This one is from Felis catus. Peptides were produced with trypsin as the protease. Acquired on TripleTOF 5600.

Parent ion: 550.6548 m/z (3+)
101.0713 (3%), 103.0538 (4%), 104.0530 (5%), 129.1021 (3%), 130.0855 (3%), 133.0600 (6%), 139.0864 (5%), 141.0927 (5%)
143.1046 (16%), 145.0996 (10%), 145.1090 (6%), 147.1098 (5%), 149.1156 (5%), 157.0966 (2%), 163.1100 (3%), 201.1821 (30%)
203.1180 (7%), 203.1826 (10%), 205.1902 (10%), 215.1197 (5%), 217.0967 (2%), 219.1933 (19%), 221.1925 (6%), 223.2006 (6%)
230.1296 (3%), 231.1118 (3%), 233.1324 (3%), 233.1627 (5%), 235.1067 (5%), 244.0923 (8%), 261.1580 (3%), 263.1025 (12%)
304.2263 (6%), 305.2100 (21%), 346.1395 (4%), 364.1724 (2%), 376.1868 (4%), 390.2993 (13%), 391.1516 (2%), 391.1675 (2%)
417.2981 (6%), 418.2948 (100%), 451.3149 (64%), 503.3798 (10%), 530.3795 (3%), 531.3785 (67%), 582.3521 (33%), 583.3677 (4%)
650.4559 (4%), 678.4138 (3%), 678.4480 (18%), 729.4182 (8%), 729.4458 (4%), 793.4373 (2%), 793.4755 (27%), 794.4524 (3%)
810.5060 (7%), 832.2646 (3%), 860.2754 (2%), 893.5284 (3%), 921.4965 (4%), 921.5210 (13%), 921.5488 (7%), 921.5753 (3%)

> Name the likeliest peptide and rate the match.
(+304.21)-LLFDQFMK(+304.21) [99%]

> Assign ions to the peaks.
- 101.0713: immonium Q
- 104.0530: immonium M
- 233.1627: int(LF-CO)
- 235.1067: int(FD-CO)
- 244.0923: int(DQ)
- 261.1580: int(LF)
- 263.1025: int(FD)
- 305.2100: cleaved tag
- 376.1868: int(LFD)
- 390.2993: a1
- 418.2948: b1
- 451.3149: y1
- 503.3798: a2
- 531.3785: b2
- 582.3521: y2
- 650.4559: a3
- 678.4480: b3
- 729.4182: y3
- 793.4755: b4
- 893.5284: a5
- 921.5210: b5

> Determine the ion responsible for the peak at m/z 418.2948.
The ion b1 accounts for m/z 418.2948: the first residue (L), charge 1+.

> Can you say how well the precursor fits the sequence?
Theoretical m/z = 550.6563, thus error = -2.8 ppm.

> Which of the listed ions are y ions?
y1, y2 and y3.